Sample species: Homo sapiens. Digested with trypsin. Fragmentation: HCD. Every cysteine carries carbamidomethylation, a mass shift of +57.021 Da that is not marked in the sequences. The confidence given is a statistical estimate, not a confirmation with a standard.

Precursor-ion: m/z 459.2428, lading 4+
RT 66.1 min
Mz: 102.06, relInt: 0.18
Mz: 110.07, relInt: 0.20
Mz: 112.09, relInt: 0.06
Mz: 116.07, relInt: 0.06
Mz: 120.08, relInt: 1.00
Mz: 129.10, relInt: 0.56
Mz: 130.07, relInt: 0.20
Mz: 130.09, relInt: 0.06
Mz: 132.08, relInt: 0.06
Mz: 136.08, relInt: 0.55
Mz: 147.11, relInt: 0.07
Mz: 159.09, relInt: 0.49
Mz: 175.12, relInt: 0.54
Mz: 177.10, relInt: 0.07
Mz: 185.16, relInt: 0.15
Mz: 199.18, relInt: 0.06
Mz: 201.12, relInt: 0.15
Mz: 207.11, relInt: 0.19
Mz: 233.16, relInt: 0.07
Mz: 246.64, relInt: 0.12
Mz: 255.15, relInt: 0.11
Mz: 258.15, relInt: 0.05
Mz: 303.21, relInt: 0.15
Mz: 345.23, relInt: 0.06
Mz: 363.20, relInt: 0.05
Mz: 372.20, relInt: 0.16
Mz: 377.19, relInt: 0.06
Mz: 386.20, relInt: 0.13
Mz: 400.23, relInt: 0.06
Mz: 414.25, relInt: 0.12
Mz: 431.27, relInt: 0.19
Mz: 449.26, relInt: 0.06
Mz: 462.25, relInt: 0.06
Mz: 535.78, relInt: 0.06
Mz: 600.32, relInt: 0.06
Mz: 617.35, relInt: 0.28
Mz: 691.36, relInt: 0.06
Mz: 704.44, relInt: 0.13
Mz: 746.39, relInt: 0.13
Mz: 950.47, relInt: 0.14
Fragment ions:
175.12  y1 +R
303.21  y2 +K
431.27  y3 +Q
617.35  y4 +W
746.39  y5 +E
950.47  y7 +GF
400.23  b3 +RKD
386.20  b6^2 +HSF
414.25  y3-NH3
600.32  y4-NH3
377.19  b6-H2O^2
462.25  b8-H2O^2
535.78  b9-H2O^2
102.06  imm E
110.07  imm H
112.09  imm R-NH3
120.08  imm F
159.09  imm W
Shortlist:
1. RKDHSFLGFEWQKR: high, 99%
Modifications: none
Monoisotopic mass: 1832.9434 Da
Mass error: -0.7 ppm
Matched intensity: 56%
Protein: Src kinase-associated phosphoprotein 2 (SKAP2, O75563)
Protein's organism: Homo sapiens
Precursor neutral mass: 1832.942 Da